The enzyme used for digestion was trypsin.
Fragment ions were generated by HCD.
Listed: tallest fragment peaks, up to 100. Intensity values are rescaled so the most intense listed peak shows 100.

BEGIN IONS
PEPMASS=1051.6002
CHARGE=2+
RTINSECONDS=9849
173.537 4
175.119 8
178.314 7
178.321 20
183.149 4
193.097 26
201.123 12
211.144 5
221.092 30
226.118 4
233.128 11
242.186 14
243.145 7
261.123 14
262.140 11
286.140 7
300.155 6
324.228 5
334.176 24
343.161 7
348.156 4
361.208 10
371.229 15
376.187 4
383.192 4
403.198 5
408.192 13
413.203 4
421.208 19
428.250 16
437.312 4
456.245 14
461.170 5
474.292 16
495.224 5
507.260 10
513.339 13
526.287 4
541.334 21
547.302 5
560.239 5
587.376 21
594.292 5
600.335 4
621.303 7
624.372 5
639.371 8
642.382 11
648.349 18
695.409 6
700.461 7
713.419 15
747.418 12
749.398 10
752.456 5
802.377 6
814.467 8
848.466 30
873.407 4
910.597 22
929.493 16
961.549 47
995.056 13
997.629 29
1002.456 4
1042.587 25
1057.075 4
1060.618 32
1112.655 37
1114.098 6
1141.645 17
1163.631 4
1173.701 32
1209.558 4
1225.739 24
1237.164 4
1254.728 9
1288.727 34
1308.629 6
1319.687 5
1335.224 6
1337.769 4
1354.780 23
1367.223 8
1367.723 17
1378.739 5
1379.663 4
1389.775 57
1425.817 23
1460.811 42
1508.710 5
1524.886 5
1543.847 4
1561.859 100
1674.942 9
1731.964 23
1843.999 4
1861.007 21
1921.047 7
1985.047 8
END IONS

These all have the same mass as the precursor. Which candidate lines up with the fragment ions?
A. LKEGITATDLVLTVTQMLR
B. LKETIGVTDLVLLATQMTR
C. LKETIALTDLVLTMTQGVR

The answer is A. How many b and y ions does each candidate match? 27 for A, 8 for B and 6 for C.

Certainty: 99%
Labelled peaks:
y14	1561.86
y12	1389.78
y8	961.55
y13	1460.81
y11	1288.73
y10	1173.70
y9	1060.62
y7	848.47
b10	1042.59
y16	1731.96
y17	1861.01
b5	541.33
y5	648.35
b11	1141.65
b4	428.25
b9	929.49
b7	713.42
b3	371.23
b9-18^2	456.25
b2	242.19
y18^2	995.06
a5	513.34
internal TV	201.12
y6	747.42
b6	642.38
y15	1674.94
b12	1254.73
b8	814.47
y1	175.12
internal EGI	300.16
b7-18	695.41
y4	547.30
b6-18	624.37
y14-18	1543.85
b13-18	1337.77
Probably mixed in: GYLSPYFVNKPDTM[Oxidation]VAELDSPLILLVDK (3+, m/z 1051.89): b2 221.09, y2 262.14, b3 334.18, y3 361.21, b4 421.21, y4 474.29, y5 587.38, y6 700.46, y8 910.60, y9 997.63, y10 1112.66, y11 1225.74, y12 1354.78, y13 1425.82, y14 1524.89, y18 1985.05